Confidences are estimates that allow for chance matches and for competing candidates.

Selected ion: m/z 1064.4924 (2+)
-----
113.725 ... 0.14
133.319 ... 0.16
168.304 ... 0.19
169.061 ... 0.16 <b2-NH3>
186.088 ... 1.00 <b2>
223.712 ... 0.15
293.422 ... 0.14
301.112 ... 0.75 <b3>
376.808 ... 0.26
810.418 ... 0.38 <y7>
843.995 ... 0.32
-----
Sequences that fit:
#1 NADVDSVGTQAEMHLQNNGK - 60%
Neutral mass: 2126.970 Da

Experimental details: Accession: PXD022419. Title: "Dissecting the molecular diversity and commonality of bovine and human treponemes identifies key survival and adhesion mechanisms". The sample: material: cell pellet. The digestion used trypsin. Acquisition instrument: Q Exactive.